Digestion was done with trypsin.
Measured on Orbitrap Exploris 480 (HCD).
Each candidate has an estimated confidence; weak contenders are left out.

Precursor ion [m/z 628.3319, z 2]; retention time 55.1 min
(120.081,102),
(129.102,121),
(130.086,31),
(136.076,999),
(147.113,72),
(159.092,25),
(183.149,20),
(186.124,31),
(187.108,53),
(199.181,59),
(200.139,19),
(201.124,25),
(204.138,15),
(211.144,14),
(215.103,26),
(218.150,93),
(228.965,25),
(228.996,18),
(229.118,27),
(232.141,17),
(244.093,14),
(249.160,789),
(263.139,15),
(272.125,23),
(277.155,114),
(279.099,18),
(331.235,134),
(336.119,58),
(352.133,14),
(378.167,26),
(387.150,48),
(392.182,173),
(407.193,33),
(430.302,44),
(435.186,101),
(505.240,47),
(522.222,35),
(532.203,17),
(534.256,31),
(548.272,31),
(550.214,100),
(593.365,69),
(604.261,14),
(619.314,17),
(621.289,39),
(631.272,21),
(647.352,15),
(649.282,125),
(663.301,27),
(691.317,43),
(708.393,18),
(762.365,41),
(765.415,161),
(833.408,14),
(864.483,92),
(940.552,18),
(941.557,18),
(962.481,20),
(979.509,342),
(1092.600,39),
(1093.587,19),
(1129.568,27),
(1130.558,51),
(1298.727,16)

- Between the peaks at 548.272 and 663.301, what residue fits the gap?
  The step is 115.029; aspartate (D) has residue mass 115.027 and matches it.

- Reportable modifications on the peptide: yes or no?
  No, nothing to report.

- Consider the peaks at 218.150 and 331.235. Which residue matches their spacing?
  gap=113.085; residue=leucine or isoleucine (L/I); residue mass=113.084

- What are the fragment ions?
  [(147.113, "y1 +K"), (218.150, "y2 +A"), (331.235, "y3 +I"), (430.302, "y4 +V"), (593.365, "y5 +Y"), (708.393, "y6 +D"), (765.415, "y7 +G"), (864.483, "y8 +V"), (979.509, "y9 +D"), (1092.600, "y10 +I"), (277.155, "b2 +YI"), (392.182, "b3 +D"), (548.272, "b5 +VG"), (663.301, "b6 +D"), (129.102, "y1-H2O"), (130.086, "y1-NH3"), (200.139, "y2-H2O"), (201.124, "y2-NH3"), (962.481, "y9-NH3"), (249.160, "a2"), (187.108, "internal-DV-CO"), (215.103, "internal-DV"), (229.118, "internal-ID"), (263.139, "internal-YV"), (272.125, "internal-DVG"), (279.099, "internal-DY"), (336.119, "internal-GDY"), (378.167, "internal-DYV"), (387.150, "internal-DVGD"), (435.186, "internal-VGDY"), (136.076, "imm Y")]

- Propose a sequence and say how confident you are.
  {"YIDVGDYVIAK": "99%"}

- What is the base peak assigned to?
  At m/z 136.076: imm Y, corresponding to the immonium ion of tyrosine.

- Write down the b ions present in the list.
  b2, b3, b5 and b6.

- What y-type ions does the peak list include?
  y1, y2, y3, y4, y5, y6, y7, y8, y9 and y10.

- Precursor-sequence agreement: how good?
  Error -0.3 ppm vs. calculated m/z 628.3321.